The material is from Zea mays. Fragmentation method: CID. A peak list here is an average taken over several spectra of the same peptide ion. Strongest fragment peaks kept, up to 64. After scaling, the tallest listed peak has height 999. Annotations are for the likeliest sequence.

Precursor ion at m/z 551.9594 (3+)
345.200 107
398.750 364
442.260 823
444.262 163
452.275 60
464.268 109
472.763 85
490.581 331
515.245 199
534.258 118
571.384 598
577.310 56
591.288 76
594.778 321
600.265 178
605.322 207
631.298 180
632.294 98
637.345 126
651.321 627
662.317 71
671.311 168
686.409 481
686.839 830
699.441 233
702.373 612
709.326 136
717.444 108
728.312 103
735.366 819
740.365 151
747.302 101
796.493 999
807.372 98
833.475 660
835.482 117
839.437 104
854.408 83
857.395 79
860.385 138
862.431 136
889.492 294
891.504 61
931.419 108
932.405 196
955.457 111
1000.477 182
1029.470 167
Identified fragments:
- 442.260: y4
- 605.322: y5 +Y
- 702.373: y6 +P
- 839.437: y7 +H
- 594.778: y10(2+) +SFD
- 651.321: y11(2+) +L
- 686.839: y12(2+) +A
- 735.366: y13(2+) +P
- 490.581: y13(3+)
- 631.298: internal PALSFD
- 632.294: internal PALSFD iso1
Best hit: ALPALSFDHPYPPTK
Posterior probability: 99%
Modified residues: none
Monoisotopic mass: 1652.8562 Da
Stretches of unproven order: A1-L2, S6-D8, P12-K15